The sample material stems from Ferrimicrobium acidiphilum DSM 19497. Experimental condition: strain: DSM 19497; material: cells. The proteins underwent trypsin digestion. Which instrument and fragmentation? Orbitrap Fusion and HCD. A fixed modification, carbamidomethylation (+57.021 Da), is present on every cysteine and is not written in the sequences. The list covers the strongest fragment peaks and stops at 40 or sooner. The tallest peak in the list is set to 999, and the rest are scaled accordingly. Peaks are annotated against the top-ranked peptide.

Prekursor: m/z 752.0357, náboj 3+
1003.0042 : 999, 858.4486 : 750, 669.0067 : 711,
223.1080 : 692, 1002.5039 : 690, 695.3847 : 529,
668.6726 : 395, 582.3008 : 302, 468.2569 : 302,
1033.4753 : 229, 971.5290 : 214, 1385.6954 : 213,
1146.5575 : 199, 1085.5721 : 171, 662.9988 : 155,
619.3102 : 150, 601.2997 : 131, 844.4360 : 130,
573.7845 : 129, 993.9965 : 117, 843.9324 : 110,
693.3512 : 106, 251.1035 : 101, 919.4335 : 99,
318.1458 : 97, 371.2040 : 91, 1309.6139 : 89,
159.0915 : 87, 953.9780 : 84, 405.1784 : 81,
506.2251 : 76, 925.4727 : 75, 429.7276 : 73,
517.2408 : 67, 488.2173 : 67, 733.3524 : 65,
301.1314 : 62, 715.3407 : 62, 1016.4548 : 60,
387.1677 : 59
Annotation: [(371.2040, "y3+"), (468.2569, "y4+"), (582.3008, "y5+"), (695.3847, "y6+"), (858.4486, "y7+"), (429.7276, "y7++"), (971.5290, "y8+"), (1085.5721, "y9+"), (1385.6954, "y12+"), (693.3512, "y12++"), (843.9324, "y15++"), (925.4727, "y16++"), (953.9780, "y17++"), (1002.5039, "y18++"), (668.6726, "y18+++"), (251.1035, "b2+"), (405.1784, "b4+"), (993.9965, "y18-NH3++"), (387.1677, "b4-H2O+"), (223.1080, "a2+"), (301.1314, "internal WN"), (318.1458, "internal YPG"), (506.2251, "internal PGYST"), (619.3102, "internal PGYSTI"), (159.0915, "Imm-W"), (669.0067, "y18+++ M+1"), (844.4360, "y15++ M+1"), (1003.0042, "y18++ M+1")]
Peptide: SYPGYSTIGGWNLYINPHSK, very high, 99%
Mods: none; Elemental formula: C105H148N26O30; Error: -0.1 ppm; Intensity explained: 85%; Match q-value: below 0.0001; Protein match: Putative ABC transporter-binding protein (FEAC_27220, A0A0D8FQH5); Residues: 320-339; Protein's organism: Ferrimicrobium acidiphilum; Observed mass: 2253.085 Da; Peptide ends: one end was not made by the enzyme; Stretches of unproven order: S1-Y2, S6-I8, G9-W11, H18-K20